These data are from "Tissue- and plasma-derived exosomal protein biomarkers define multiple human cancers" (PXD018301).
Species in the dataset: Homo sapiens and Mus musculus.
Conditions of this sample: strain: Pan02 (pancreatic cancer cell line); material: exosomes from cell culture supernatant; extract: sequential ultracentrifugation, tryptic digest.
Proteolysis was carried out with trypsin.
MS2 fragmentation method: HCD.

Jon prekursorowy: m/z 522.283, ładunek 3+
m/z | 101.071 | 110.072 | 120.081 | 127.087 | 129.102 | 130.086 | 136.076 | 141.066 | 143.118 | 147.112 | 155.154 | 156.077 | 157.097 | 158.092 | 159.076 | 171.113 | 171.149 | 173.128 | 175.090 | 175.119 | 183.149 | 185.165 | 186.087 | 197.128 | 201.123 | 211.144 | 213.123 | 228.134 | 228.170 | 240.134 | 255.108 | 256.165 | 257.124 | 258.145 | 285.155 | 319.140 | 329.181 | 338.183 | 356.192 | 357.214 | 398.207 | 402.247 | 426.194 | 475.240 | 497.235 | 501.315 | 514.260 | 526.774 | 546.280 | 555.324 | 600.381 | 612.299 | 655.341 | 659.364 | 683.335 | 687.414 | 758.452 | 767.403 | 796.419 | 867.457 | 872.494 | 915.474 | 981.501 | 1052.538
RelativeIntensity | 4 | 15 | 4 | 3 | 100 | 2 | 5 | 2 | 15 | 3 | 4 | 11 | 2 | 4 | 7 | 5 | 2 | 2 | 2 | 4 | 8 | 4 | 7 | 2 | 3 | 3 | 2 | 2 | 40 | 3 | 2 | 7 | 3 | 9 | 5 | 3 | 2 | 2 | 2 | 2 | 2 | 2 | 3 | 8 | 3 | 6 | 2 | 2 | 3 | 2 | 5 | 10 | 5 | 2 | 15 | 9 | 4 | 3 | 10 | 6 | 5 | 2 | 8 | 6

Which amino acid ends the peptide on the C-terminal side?
Histidine, written H.

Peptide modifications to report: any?
Yes, record carbamidomethylation on the N-terminus.

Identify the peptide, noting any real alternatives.
1. [+57.0215]-VVTGVANALAHRYH: 85%

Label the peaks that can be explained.
110.072,imm. H
129.102,a1
136.076,imm. Y
141.066,internal-TG-H2O
143.118,internal-VA-CO
156.077,y1
157.097,b1
158.092,internal-AN-CO
159.076,internal-TG
171.113,internal-VA
173.128,internal-VT-CO
186.087,internal-AN
201.123,internal-VT
228.134,internal-GVA
228.170,a2
240.134,internal-VTG-H2O
256.165,b2
257.124,internal-ANA
258.145,internal-VTG
285.155,internal-VAN
319.140,y2
329.181,internal-TGVA
356.192,internal-VANA
357.214,b3
475.240,y3
526.774,y9++
612.299,y4
655.341,y12++
683.335,y5
796.419,y6
867.457,y7
981.501,y8
1052.538,y9